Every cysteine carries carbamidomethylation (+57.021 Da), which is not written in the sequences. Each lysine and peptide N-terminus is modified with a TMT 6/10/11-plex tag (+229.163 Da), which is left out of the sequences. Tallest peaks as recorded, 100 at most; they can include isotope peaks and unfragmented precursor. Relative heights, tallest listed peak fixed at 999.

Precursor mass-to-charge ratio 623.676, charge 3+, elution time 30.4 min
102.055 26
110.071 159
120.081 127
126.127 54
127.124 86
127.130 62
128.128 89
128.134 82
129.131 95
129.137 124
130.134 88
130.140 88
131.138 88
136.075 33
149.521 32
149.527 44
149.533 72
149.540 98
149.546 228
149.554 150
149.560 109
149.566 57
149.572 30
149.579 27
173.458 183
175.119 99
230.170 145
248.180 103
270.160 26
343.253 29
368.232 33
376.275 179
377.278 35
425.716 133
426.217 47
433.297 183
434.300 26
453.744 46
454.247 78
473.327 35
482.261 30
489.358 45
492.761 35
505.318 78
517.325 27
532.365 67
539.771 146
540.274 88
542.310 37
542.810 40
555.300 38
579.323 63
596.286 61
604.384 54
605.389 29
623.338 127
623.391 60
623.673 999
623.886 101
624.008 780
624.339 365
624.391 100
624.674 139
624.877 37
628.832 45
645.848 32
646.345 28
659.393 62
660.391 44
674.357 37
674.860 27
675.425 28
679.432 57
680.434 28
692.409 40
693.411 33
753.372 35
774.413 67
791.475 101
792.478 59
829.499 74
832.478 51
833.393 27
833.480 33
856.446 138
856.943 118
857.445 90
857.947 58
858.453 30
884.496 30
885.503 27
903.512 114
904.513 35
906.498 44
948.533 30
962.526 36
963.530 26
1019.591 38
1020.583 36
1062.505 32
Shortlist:
1. YGREDLDVLGLSFR, secure
PTMs: only the fixed ones | Bonds covered: 8 of 13 | Protein: Beta-arrestin-2 (ARRB2, P32121)
Marked peaks: 102.055 immonium E, 120.081 immonium F, 126.127 reporter ion, 127.124 reporter ion, 127.130 reporter ion, 128.128 reporter ion, 128.134 reporter ion, 129.131 reporter ion, 129.137 reporter ion, 130.134 reporter ion, 130.140 reporter ion, 131.138 reporter ion, 136.075 immonium Y, 175.119 y1, 230.170 intact tag, 425.716 b5++, 426.217 b5++ M+1, 482.261 b6++, 539.771 b7++, 540.274 b7++ M+1, 579.323 y5, 623.673 precursor+++, 624.008 precursor+++ M+1, 624.339 precursor+++ M+2, 624.674 precursor+++ M+3, 645.848 b9++, 646.345 b9++ M+1, 674.357 b10++, 674.860 b10++ M+1, 692.409 y6, 693.411 y6 M+1, 774.413 b12++, 791.475 y7, 792.478 y7 M+1, 833.393 b5-NH3, 906.498 y8, 1019.591 y9
Looks chimeric with: LGSTAIGIQTSEGVCLAVEK (4+, m/z 623.60): 376.275 y1, 505.318 y2, 604.384 y3, 659.393 b5, 675.425 y4, 829.499 b7, 948.533 y6

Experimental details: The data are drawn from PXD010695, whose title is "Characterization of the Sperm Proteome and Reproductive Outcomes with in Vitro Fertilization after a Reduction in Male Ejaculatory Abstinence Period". Biological source: Homo sapiens. Experimental condition: material: sperm from semen; clinical group: normal. The peptides result from digestion with trypsin. Mass spectrometer: Orbitrap Fusion. Fragmentation method: HCD.